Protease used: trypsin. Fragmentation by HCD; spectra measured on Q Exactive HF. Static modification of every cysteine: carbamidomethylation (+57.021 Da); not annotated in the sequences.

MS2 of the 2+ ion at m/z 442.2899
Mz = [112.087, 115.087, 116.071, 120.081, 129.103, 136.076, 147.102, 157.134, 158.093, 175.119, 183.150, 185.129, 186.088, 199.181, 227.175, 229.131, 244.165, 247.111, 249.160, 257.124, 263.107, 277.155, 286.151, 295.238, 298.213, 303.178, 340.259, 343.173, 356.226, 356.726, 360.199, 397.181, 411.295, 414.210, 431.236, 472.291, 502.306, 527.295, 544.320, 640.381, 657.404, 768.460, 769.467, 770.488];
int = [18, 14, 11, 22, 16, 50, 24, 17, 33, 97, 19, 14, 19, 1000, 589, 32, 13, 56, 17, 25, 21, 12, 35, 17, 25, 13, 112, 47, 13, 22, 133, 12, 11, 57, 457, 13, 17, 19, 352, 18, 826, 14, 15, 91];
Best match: IILIAGGAR
Reliability: near certain
Theoretical neutral mass: 882.5651 Da
Mass error: +0.2 ppm
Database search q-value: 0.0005
Peak annotations: y1 at 175.12, y3 at 303.18, y4 at 360.20, y5 at 431.24, y6 at 544.32, y7 at 657.40, y8 at 770.49, b2 at 227.18, b3 at 340.26, y1-NH3 at 158.09, y2-NH3 at 229.13, y3-NH3 at 286.15, y4-NH3 at 343.17, y5-NH3 at 414.21, y6-NH3 at 527.30, y7-NH3 at 640.38, a2 at 199.18, IA-CO internal at 157.13, IA internal at 185.13, AGG internal at 186.09, AGGA internal at 257.12, LIA internal at 298.21, ILIA internal at 411.30, imm R-NH3 at 112.09